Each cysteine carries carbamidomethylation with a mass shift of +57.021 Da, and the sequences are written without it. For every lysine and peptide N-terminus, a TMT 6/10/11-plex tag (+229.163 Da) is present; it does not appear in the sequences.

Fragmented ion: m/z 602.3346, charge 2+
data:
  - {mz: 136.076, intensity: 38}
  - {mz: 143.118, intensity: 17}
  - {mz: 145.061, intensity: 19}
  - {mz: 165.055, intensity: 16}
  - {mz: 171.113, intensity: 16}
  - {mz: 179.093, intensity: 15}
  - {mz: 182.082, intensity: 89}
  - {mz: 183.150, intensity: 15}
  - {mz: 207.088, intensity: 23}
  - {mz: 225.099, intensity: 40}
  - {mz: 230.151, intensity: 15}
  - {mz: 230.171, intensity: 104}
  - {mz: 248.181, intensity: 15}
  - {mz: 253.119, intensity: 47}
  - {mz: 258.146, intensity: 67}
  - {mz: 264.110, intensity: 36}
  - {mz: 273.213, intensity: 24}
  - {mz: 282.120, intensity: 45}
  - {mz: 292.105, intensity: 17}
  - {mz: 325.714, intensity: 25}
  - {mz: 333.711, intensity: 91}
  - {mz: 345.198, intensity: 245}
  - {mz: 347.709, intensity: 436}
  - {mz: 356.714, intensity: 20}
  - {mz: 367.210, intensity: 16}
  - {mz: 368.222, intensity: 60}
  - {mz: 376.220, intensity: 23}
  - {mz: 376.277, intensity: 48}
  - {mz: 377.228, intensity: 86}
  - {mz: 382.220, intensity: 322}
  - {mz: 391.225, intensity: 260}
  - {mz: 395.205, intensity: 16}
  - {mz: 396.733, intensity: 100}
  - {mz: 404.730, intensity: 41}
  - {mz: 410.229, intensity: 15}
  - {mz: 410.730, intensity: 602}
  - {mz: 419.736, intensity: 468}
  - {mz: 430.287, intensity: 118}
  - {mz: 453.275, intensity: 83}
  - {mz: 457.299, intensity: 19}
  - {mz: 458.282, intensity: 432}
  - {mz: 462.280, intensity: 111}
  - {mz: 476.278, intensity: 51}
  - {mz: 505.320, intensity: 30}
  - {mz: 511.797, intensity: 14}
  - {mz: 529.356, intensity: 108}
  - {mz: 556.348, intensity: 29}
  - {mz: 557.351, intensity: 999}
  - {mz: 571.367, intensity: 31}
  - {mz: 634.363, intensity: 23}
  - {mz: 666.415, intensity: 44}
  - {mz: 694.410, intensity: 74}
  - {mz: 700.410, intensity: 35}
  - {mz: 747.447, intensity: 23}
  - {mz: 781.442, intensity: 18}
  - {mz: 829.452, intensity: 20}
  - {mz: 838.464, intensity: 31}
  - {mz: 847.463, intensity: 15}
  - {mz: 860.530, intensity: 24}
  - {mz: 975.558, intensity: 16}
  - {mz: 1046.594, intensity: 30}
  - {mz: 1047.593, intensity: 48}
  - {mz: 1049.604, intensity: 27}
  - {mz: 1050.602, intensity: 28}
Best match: DIVHSGLAY, secure
Mods: only the fixed ones
Elemental formula: C52[13C]4H87N12[15N]O16
Theoretical neutral mass: 1202.6498 Da
Mass error: +4.0 ppm
Intensity explained: 79%
Bond coverage: 8 of 8
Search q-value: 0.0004
Protein's organism: Mus musculus
Neutral mass: 1202.655 Da
Order taken from the database: none
Annotation: y1 at 182.082 | y2 at 253.119 | b1 at 345.198 | b2 at 458.282 | b3 at 557.351 | b4 at 694.410 | b4 2+ at 347.709 | b5 at 781.442 | b5 2+ at 391.225 | b6 at 838.464 | b6 2+ at 419.736 | b7 2+ at 476.278 | b8 2+ at 511.797 | b5-H2O 2+ at 382.220 | b6-H2O 2+ at 410.730 | a2 at 430.287 | a3 at 529.356 | a4 at 666.415 | int GL-CO at 143.118 | int SG at 145.061 | int GL at 171.113 | int HS-H2O at 207.088 | int HS at 225.099 | int SGL at 258.146 | int HSG-H2O at 264.110 | int HSG at 282.120 | int HSGL at 395.205 | imm. Y at 136.076 | tag ion at 230.171

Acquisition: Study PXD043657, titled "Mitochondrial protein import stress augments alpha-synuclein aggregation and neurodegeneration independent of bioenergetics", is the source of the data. The sample material stems from Mus musculus. Experimental condition: material: spinal cord, Triton X-100 insoluble fraction; extract: 0.5% Triton X-100 insoluble fraction. The proteins had been digested by trypsin. Spectra were acquired on Orbitrap Fusion Lumos.